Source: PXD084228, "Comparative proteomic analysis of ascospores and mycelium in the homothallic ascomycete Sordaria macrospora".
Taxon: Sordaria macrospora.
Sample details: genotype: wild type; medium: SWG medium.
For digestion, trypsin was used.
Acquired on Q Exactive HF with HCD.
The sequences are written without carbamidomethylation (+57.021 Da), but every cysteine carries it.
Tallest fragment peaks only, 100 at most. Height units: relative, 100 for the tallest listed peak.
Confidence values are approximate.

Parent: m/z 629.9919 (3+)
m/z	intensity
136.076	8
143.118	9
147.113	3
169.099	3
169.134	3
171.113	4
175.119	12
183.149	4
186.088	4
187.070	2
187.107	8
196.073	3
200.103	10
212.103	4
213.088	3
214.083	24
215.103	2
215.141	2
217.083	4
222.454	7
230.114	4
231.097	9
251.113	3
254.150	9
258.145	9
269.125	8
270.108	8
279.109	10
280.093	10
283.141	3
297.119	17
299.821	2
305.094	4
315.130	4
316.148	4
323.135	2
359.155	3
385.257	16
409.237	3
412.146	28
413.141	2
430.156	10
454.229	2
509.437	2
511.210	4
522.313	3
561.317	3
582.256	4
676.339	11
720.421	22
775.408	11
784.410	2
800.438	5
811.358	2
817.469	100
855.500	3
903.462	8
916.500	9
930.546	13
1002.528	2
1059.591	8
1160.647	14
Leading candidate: (fo)-NATDVAQTELPPTHPIR (prob. 0.85)
PTMs: formylation on the N-terminus; Formula: C81H130N24O28; Calculated mass: 1886.9486 Da; Error: +2.8 ppm; Matched intensity: 70%; Backbone bonds with an ion: 11 of 16; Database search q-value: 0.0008; Taxon: Sordaria macrospora; Precursor neutral mass: 1886.954 Da; Order taken from the database: N1-A2, V5-Q7, P12-T13, P15-I16
Ion assignments:
143.118 → internal VA-28
171.113 → internal VA
175.119 → y1
186.088 → a2
187.107 → internal DV-28
196.073 → b2-18
200.103 → internal AQ
212.103 → internal QT-18
213.088 → internal TE-18
214.083 → b2
215.103 → internal DV
217.083 → internal TD
230.114 → internal QT
231.097 → internal TE
297.119 → b3-18
315.130 → b3
316.148 → internal TDV
359.155 → internal QTE
385.257 → y3
409.237 → y7^2
412.146 → b4-18
430.156 → b4
511.210 → b5-18
522.313 → y4
582.256 → b6-18
720.421 → y6
800.438 → y7-17
811.358 → b8-18
817.469 → y7
930.546 → y8
1059.591 → y9
1160.647 → y10